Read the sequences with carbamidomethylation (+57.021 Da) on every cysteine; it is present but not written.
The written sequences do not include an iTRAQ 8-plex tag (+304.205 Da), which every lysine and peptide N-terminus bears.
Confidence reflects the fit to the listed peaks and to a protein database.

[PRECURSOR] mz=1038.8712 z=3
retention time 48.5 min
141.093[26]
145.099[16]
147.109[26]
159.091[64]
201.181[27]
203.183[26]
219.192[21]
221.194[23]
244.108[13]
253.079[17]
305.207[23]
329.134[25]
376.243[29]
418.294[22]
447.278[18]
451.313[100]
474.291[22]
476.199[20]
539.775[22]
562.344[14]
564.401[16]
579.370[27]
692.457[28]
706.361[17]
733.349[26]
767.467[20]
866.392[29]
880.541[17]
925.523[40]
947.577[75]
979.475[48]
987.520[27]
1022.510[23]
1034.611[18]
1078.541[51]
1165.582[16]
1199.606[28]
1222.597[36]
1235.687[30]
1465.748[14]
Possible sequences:
1. AASGDCIVSGWGALTEGGSSPSALQK (prob. 99%)
Elemental formula: C119[13C]14H216N36[15N]2O45S | Share of listed intensity explained: 57% | Bonds covered: 15 of 25 | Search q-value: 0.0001
Fragment ions: 159.091 -> imm(W), 244.108 -> internal GW, 376.243 -> b1, 447.278 -> b2, 451.313 -> y1, 474.291 -> y6(2+), 562.344 -> y2-NH3, 579.370 -> y2, 692.457 -> y3, 706.361 -> b5, 866.392 -> b6, 947.577 -> y6, 979.475 -> b7, 1034.611 -> y7, 1078.541 -> b8, 1165.582 -> b9, 1222.597 -> b10, 1235.687 -> y10, 1465.748 -> y12

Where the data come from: The sample under study is from Penaeus vannamei. Experimental condition: material: hepatopancreas; treatment: white spot syndrome virus infection; time: 12 h post infection. Protease used: trypsin. Data were collected on Q Exactive HF.